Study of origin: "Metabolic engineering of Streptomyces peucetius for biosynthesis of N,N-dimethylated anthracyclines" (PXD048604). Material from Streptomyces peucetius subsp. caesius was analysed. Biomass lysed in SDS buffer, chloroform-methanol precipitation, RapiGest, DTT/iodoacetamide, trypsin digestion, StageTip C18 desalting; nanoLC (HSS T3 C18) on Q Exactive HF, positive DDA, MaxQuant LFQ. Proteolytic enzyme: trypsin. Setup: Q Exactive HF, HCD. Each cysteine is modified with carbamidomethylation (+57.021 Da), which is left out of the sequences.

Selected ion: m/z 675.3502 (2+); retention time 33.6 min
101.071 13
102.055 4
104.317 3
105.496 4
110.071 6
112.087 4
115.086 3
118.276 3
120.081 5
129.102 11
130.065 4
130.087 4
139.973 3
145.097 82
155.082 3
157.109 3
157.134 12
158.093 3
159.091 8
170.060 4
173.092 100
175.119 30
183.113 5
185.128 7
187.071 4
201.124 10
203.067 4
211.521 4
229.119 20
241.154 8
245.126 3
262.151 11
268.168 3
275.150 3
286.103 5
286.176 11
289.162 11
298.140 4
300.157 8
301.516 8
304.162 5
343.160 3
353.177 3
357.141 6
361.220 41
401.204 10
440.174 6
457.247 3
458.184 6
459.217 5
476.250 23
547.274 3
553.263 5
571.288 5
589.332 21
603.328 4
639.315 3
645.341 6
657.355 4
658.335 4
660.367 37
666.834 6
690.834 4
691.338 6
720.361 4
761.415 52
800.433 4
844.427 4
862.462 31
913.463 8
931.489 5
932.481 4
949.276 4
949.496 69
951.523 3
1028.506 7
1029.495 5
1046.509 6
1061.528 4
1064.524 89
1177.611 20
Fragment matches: 112.09 is imm R-NH3 | 145.10 is a2 | 155.08 is b2-H2O | 157.11 is y1-H2O | 157.13 is int. AI-CO | 158.09 is y1-NH3 | 173.09 is b2 | 175.12 is y1 | 185.13 is int. AI | 201.12 is int. ID-CO | 203.07 is int. DS | 229.12 is int. ID | 245.13 is y2-NH3 | 262.15 is y2 | 268.17 is b3-H2O | 286.18 is b3 | 300.16 is int. AID | 361.22 is y3 | 401.20 is b4 | 459.22 is y4-NH3 | 476.25 is y4 | 589.33 is y5 | 660.37 is y6 | 666.83 is parent-NH3++ | 761.42 is y7 | 862.46 is y8 | 931.49 is y9-H2O | 949.50 is y9 | 1046.51 is y10-H2O | 1064.52 is y10 | 1177.61 is y11
Putative peptide: TAIDSTTAIDVSR, 99%
Modified residues: none
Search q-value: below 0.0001
Organism: Streptomyces peucetius
Observed mass: 1348.686 Da
Order not fixed by the main ion series: T1-A2